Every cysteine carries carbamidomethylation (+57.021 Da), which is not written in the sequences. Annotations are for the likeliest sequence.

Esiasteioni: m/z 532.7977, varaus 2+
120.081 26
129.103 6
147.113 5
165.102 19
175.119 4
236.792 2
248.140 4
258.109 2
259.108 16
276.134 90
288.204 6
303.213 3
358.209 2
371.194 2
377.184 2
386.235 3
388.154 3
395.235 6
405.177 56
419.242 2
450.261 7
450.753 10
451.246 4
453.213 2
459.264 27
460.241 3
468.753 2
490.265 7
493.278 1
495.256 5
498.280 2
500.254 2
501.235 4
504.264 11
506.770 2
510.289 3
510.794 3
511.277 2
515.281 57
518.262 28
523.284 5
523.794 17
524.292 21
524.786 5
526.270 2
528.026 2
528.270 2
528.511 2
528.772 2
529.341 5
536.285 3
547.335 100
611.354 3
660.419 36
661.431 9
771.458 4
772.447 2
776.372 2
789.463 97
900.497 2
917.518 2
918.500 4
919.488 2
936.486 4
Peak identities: {"y4": 547.335, "y6": 789.463, "b2": 276.134, "b3": 405.177, "y5": 660.419, "b4": 518.262, "y7^2+": 459.264, "F immonium": 120.081, "parent-H2O^2+ 13C": 524.292, "parent-H2O^2+": 523.794, "b2-NH3": 259.108, "y7-NH3^2+": 450.753, "y7-H2O^2+": 450.261, "a4": 490.265, "y1-H2O": 129.103, "y6^2+": 395.235, "y1": 147.113, "a2": 248.140, "b4-NH3": 501.235, "y6-H2O": 771.458, "y2": 303.213, "b3-NH3": 388.154, "internal-QEL": 371.194, "b4-H2O": 500.254, "internal-QE": 258.109, "y7-NH3": 900.497, "a3": 377.184, "y7": 917.518}
Call: FQELPFRK (prob. 99%)
Chemical formula: C51H77N13O12; Calculated monoisotopic mass: 1063.5815 Da; Share of listed intensity explained: 76%; Precursor neutral mass: 1063.581 Da

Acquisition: The sample: run type: standard. Precursors were fragmented using HCD. Origin: chemical peptide synthesis.